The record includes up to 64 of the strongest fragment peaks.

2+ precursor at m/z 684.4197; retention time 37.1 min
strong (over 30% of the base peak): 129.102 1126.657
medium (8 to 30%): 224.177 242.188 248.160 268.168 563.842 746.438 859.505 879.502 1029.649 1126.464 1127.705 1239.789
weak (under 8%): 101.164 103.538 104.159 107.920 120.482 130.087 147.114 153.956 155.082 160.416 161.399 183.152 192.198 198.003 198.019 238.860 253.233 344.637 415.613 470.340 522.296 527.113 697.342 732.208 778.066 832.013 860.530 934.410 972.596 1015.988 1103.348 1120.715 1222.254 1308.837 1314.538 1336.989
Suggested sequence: KLPGIIGRIGDTK
Conf.: strong, 90%
Formula: C61H110N18O17; Theoretical neutral mass: 1366.8296 Da; Precursor error: -3.5 ppm; Share of listed intensity explained: 56%; Bond coverage: 5 of 12; From protein: Histamine N-methyltransferase (HNMT, P50135); Species: Homo sapiens; Stretches of unproven order: K1-L2, P3-G4, I6-D11
Peak identities: 129.10 y1-18; 130.09 y1-17; 147.11 y1; 224.18 b2-18; 242.19 b2; 248.16 y2; 268.17 int(LPG); 563.84 y11^2; 859.51 y8; 972.60 y9; 1126.66 y11

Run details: The origin of the sample is Homo sapiens. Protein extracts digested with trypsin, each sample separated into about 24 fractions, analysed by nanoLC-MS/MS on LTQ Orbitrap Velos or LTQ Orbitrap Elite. Protein cleavage by trypsin. The method of fragmentation was HCD.